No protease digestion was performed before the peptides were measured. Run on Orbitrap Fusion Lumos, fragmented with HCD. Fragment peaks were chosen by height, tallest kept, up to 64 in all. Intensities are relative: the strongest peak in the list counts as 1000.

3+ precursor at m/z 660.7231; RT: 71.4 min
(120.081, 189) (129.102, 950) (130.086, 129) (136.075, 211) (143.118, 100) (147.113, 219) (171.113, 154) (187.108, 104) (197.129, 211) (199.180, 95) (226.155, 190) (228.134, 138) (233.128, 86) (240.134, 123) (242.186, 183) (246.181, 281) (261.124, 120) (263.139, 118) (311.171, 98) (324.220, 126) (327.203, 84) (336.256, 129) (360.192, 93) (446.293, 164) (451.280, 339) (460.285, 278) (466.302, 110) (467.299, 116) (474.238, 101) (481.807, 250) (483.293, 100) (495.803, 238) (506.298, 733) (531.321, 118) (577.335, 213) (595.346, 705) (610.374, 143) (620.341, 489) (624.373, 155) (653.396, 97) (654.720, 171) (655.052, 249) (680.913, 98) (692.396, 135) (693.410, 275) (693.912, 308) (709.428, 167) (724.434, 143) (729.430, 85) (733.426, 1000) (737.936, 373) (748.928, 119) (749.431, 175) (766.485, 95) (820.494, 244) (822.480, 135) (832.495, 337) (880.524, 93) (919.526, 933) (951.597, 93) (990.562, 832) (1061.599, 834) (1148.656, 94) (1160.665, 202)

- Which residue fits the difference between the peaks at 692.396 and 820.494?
  The gap is 128.098, which matches lysine (K), residue mass 128.095.

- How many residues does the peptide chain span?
  Peptide length = 18 residues.

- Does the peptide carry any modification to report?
  Yes, namely cyclisation to pyroglutamate on the N-terminus.

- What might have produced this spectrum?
  [Gln->pyro-Glu]-QILKEPKVAASVLNPYVK
Assignment confidence: 99%
Close rivals: none

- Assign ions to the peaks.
  129.102: y1-18; 130.086: y1-17; 136.075: Y immonium; 143.118: internal-VA-28; 147.113: y1; 171.113: internal-VA; 187.108: internal-SV; 197.129: a2; 226.155: internal-PK; 228.134: internal-LN; 233.128: internal-PY-28; 242.186: internal-LK; 246.181: y2; 261.124: internal-PY; 263.139: internal-YV; 327.203: internal-VLN; 360.192: internal-PYV; 451.280: b8-18^2; 460.285: b8^2; 466.302: b4; 467.299: internal-PKVAA; 474.238: internal-NPYV; 483.293: internal-KEPK; 495.803: b9^2; 506.298: y4; 531.321: b10^2; 577.335: b5-18; 595.346: b5; 620.341: y5; 624.373: b12^2; 654.720: precursor-18^3; 655.052: precursor-17^3; 680.913: b13^2; 692.396: b6; 693.410: y13^2; 693.912: y13^2 M+1; 733.426: y6; 737.936: b14^2; 748.928: y14-18^2; 749.431: y14-18^2 M+1; 820.494: b7; 832.495: y7; 919.526: y8; 990.562: y9; 1061.599: y10; 1160.665: y11

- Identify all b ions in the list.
  b4, b5, b6, b7, b8, b9, b10, b12, b13 and b14.

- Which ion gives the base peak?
  Peak m/z 733.426 -> y6: the last 6 residues (LNPYVK), charge 1+.